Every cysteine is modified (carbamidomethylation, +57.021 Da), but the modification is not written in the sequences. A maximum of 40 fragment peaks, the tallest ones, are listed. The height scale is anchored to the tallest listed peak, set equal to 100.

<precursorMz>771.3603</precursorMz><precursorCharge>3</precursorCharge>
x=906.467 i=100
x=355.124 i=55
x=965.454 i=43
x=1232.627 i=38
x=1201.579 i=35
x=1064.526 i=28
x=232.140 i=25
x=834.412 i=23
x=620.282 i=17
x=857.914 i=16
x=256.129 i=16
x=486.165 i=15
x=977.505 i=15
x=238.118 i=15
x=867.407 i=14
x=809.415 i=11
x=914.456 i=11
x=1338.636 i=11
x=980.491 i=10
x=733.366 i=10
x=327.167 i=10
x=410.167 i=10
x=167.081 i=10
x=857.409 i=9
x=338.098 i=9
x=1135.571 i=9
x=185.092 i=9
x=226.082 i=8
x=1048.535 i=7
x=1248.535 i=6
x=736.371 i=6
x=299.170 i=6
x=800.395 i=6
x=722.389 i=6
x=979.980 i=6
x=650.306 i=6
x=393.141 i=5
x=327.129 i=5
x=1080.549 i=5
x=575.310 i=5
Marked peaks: 232.140 is y2 | 620.282 is y5 | 733.366 is y6 | 834.412 is y7 | 965.454 is y8 | 1064.526 is y9 | 1201.579 is y10 | 1338.636 is y11 | 857.409 is y14^2 | 226.082 is b2 | 355.124 is b3 | 486.165 is b4 | 1248.535 is b10 | 338.098 is b3-17 | 327.129 is a3 | 857.914 is y14^2 M+1
Best candidate: [Gln->pyro-Glu]-QNEMLDIFHHVMTICLDGR
Confidence: near certain
Next best: none close
Modified residues: cyclisation to pyroglutamate on the N-terminus
Monoisotopic mass: 2311.0548 Da
Error: +1.9 ppm
Share of listed intensity explained: 49%
Cleavages seen: 12 of 18
Observed mass: 2311.059 Da
Likely co-fragmented peptide: LAFQEFMIVPSAAPSFSEALR, charge 3, m/z 771.06; its peaks: 575.310 is y5 | 809.415 is y7 | 867.407 is b7 | 906.467 is y8 | 977.505 is y9 | 980.491 is b8 | 1048.535 is y10 | 1135.571 is y11 | 1232.627 is y12

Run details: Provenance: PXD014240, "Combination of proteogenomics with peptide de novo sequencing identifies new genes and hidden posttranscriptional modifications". The biological source of the sample is Sordaria macrospora. Sample conditions: strain: R19027 (wild type); genotype: wild type; genome: PRJNA391581; material: mycelium; time: 7 days; medium: BMM liquid medium; method: trypsin digestion, pH 8. Peptides were generated by digestion with trypsin.